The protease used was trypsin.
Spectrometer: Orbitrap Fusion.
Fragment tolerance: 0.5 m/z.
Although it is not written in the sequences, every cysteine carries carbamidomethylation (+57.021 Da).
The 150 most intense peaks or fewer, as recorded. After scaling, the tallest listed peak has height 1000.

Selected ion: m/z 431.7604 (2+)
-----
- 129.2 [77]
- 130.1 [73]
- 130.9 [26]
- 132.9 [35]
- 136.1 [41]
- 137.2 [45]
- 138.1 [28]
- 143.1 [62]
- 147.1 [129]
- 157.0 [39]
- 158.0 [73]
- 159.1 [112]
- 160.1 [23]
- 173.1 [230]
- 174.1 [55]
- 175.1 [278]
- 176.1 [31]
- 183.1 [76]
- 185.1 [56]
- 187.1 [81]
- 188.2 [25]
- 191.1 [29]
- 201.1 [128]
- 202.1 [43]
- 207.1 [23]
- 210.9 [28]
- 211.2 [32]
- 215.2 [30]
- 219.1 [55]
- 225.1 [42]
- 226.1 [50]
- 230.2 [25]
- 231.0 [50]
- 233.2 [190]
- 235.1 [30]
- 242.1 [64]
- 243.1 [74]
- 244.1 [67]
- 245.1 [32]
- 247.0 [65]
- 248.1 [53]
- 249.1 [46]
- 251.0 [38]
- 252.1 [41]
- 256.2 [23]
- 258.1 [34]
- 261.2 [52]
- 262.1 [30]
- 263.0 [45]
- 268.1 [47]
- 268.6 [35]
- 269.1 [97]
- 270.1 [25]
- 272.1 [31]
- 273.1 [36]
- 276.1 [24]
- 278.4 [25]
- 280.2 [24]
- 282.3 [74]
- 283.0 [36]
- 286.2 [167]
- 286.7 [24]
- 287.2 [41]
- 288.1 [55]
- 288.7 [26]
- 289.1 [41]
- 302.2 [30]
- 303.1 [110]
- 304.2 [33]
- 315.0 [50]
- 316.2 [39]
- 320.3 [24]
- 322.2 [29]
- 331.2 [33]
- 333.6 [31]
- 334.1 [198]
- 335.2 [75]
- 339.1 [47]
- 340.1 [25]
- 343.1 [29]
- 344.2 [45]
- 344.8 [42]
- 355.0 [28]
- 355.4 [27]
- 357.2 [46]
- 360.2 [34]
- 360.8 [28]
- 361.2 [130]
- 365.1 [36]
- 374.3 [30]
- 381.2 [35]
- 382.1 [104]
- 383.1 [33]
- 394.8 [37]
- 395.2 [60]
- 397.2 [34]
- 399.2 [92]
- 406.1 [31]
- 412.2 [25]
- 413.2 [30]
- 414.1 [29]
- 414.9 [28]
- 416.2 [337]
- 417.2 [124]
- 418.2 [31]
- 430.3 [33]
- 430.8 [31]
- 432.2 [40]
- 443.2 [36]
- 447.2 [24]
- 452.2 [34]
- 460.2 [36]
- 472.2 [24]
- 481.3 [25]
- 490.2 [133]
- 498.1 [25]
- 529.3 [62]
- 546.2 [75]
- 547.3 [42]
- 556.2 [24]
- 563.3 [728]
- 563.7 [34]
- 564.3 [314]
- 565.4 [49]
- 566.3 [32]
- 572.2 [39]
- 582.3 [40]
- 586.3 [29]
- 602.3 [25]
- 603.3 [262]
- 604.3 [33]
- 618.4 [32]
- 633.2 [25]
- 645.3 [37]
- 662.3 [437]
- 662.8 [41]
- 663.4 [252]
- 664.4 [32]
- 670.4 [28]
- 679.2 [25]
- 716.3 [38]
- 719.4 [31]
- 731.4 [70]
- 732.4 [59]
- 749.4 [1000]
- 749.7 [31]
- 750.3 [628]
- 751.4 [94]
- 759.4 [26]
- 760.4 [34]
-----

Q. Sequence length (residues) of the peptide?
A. Its length is 7 residues.

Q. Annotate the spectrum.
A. 175.1 is y1, 303.1 is y2, 416.2 is y3, 563.3 is y4, 662.3 is y5, 749.4 is y6, 201.1 is b2, 447.2 is b4, 286.2 is y2-NH3, 399.2 is y3-NH3, 670.4 is b6-H2O, 173.1 is a2, 272.1 is a3, 417.2 is y3 13C

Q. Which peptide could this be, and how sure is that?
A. ISVFLQR (0.99)